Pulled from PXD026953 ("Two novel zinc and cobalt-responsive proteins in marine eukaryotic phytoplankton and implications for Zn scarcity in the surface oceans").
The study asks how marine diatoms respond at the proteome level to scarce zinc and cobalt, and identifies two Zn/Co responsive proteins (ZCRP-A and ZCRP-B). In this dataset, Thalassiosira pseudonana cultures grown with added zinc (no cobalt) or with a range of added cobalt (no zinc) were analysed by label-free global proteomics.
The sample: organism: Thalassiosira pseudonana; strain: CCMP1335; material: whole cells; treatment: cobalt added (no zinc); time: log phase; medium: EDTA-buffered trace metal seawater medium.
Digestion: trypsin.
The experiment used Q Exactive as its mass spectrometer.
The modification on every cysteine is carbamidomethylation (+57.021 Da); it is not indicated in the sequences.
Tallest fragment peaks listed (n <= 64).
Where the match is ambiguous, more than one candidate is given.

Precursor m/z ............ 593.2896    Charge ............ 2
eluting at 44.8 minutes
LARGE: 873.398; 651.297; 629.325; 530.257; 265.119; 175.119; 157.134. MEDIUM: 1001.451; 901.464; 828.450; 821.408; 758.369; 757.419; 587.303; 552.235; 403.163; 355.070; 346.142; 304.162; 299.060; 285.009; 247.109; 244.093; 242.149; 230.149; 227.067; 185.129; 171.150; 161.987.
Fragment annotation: 175.119 [y1 +R] | 304.162 [y2 +E] | 530.257 [y4 +PE] | 629.325 [y5 +V] | 758.369 [y6 +E] | 873.398 [y7 +D] | 1001.451 [y8 +Q] | 185.129 [b2 +AL] | 157.134 [a2] | 242.149 [internal LQ] | 244.093 [internal QD]
Candidates:
1. ALQDEVPEER | near certain, 99%
PTMs: none; Molecular formula: C49H80N14O20; Precursor mass error: -2.3 ppm; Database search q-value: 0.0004; Protein: ubiquitinyl hydrolase 1 (THAPS_23645, B5YP12); Position in protein: 4124-4133; Neutral mass: 1184.565 Da